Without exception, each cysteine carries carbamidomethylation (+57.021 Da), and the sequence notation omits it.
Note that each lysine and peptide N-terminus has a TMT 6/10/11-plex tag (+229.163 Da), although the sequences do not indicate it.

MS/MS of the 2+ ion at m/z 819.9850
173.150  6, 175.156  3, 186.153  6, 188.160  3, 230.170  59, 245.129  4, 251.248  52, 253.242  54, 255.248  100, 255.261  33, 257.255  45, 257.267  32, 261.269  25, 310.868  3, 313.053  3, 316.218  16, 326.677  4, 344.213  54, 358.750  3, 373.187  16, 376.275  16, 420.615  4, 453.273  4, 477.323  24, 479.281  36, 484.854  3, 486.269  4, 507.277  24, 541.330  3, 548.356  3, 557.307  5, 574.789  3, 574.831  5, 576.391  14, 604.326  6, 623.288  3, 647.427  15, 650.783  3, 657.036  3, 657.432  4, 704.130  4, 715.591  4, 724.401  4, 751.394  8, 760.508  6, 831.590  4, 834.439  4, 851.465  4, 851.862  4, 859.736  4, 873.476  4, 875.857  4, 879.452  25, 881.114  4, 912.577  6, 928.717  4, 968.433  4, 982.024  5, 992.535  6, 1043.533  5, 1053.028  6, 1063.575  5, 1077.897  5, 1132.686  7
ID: NYPFQIAVTK
Chance of being right: 99%
Competing matches: nothing close
PTMs: only the fixed ones
Elemental formula: C72[13C]8H125N15[15N]2O19
Precursor error: +0.5 ppm
Intensity explained: 41%
Protein: Aldehyde dehydrogenase 9 family, member A1a, tandem duplicate 2 (A0A3Q2CWT6)
Organism: Cyprinodon variegatus
Precursor neutral mass: 1637.955 Da
Cleavage: one end was not made by the enzyme
Residues whose order the peaks leave open: none
Matched peaks:
173.150  6 [?], 175.156  3 [?], 186.153  6 [?], 188.160  3 [?], 230.170  59 [intact tag], 245.129  4 [?], 251.248  52 [?], 253.242  54 [?], 255.248  100 [?], 255.261  33 [?], 257.255  45 [?], 257.267  32 [?], 261.269  25 [?], 310.868  3 [?], 313.053  3 [?], 316.218  16 [a(1)+], 326.677  4 [?], 344.213  54 [b(1)+], 358.750  3 [?], 373.187  16 [int(PFQ)], 376.275  16 [y(1)+], 420.615  4 [?], 453.273  4 [?], 477.323  24 [y(2)+], 479.281  36 [a(2)+], 484.854  3 [?], 486.269  4 [int(PFQI)], 507.277  24 [b(2)+], 541.330  3 [?], 548.356  3 [?], 557.307  5 [int(PFQIA)], 574.789  3 [?], 574.831  5 [?], 576.391  14 [y(3)+], 604.326  6 [b(3)+], 623.288  3 [?], 647.427  15 [y(4)+], 650.783  3 [?], 657.036  3 [?], 657.432  4 [?], 704.130  4 [?], 715.591  4 [?], 724.401  4 [?], 751.394  8 [b(4)+], 760.508  6 [y(5)+], 831.590  4 [?], 834.439  4 [?], 851.465  4 [?], 851.862  4 [?], 859.736  4 [?], 873.476  4 [?], 875.857  4 [?], 879.452  25 [b(5)+], 881.114  4 [?], 912.577  6 [?], 928.717  4 [?], 968.433  4 [?], 982.024  5 [?], 992.535  6 [b(6)+], 1043.533  5 [?], 1053.028  6 [?], 1063.575  5 [b(7)+], 1077.897  5 [?], 1132.686  7 [y(8)+]

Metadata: Sample organism: Cyprinodon variegatus. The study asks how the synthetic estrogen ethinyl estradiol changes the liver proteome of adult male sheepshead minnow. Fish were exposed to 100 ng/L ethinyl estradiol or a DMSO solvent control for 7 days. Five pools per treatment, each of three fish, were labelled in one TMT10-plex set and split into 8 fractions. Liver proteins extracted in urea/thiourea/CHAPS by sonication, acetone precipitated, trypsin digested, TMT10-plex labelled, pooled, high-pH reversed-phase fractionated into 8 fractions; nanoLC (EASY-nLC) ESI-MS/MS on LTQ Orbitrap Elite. Sample conditions: run type: fraction series; material: liver; sex: male; TMT mix: 5 ethinyl estradiol 100 ng/L pools and 5 solvent control (DMSO) pools; time: 7 days exposure. The digestion used trypsin. Source instrument: LTQ Orbitrap Elite.